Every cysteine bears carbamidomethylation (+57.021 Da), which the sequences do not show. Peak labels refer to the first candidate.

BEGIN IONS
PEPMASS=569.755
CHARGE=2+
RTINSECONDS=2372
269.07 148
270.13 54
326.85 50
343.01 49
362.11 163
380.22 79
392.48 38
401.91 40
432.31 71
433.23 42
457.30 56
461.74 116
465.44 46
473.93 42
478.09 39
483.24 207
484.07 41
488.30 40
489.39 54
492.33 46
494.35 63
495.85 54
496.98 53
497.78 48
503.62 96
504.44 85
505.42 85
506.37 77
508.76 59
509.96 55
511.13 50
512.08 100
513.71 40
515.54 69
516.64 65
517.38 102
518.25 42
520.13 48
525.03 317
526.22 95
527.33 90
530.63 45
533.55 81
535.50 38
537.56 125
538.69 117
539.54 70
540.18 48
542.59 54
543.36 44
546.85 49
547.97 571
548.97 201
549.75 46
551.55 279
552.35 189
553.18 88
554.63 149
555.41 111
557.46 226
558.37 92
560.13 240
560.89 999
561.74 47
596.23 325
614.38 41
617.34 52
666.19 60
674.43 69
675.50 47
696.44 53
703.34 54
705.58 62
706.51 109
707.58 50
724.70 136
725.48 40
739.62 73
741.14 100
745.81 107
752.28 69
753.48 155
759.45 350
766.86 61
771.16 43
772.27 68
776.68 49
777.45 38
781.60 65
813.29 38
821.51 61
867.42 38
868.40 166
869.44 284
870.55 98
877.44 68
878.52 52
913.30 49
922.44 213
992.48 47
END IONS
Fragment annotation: {"362.11": "y3 or b3-H2O", "461.74": "y7++", "512.08": "y8++", "525.03": "y4", "526.22": "y4 isotope", "560.89": "prec-H2O++", "596.23": "y5", "759.45": "y6", "922.44": "y7", "992.48": "b8"}
Best candidate: DTYYAYNTK [high, 99%]
Modified residues: none | Elemental formula: C52H71N11O18 | Monoisotopic mass: 1137.4979 Da | Explained intensity: 26% | Cleavages seen: 6 of 8 | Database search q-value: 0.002 | Protein's organism: Bacillus subtilis | Measured neutral mass: 1137.495 Da | Stretches of unproven order: Y6-T8

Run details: The sample was taken from Bacillus subtilis subsp. subtilis str. 168. The sample: strain: 168 trp+; material: cells; extract: Lys-C digest; method: LTQ Orbitrap Elite, CID. MS2 fragmentation method: CID. Fragment m/z values are accurate only to about 0.5.